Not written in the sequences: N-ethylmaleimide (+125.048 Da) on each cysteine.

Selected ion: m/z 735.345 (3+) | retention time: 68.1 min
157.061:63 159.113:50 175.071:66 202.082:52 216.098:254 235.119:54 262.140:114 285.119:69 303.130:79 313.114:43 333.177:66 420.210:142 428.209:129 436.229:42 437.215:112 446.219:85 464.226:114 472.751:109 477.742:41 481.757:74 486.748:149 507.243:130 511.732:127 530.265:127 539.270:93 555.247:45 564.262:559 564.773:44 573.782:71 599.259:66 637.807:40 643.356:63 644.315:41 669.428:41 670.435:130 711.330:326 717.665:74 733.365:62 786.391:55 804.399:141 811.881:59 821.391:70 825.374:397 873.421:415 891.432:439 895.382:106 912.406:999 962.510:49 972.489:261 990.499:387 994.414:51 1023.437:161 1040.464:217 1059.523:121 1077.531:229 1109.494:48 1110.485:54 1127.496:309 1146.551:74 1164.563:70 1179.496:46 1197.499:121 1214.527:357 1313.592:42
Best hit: GATPHPATASVSSQSNFGSSADK, almost certain, 99%
PTMs: none
Calculated monoisotopic mass: 2203.0142 Da
Matched intensity: 89%
Bond coverage: 15 of 22
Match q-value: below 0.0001
Matched peaks: y2 +DK 262.140 | y3 +A 333.177 | y4 +S 420.210 | y5 +S 507.243 | y6 +G 564.262 | y7 +F 711.330 | y8 +N 825.374 | y9 +S 912.406 | y10 +Q 1040.464 | y11 +S 1127.496 | y12 +S 1214.527 | y13 +V 1313.592 | b5 464.226 | b8 +PAT 733.365 | b9 +A 804.399 | b10 +S 891.432 | b10++ 446.219 | b11 +V 990.499 | b12 +S 1077.531 | b12++ 539.270 | b13 +S 1164.563 | y9-NH3 895.382 | y10-NH3 1023.437 | y10-H2O++ 511.732 | y11-H2O 1109.494 | y11-H2O++ 555.247 | y12-NH3 1197.499 | y12-NH3++ 599.259 | b9-H2O 786.391 | b10-H2O 873.421 | b10-H2O++ 437.215 | b11-H2O 972.489 | b11-H2O++ 486.748 | b12-H2O 1059.523 | b12-H2O++ 530.265 | b13-H2O 1146.551 | b13-H2O++ 573.782 | b14-H2O++ 637.807 | b17-H2O++ 811.881 | a5 436.229 | a11 962.510 | SS-H2O internal 157.061 | SS internal 175.071 | SN internal 202.082 | SQ internal 216.098 | PH internal 235.119 | SSQ-H2O internal 285.119 | SSQ internal 303.130

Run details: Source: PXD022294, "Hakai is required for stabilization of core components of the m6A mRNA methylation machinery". The sample was sourced from Drosophila melanogaster. Sample details: strain: S2R+; material: cells; genotype: control knockdown (lacZ dsRNA). Digest: trypsin. Instrument and fragmentation method: Q Exactive Plus, HCD.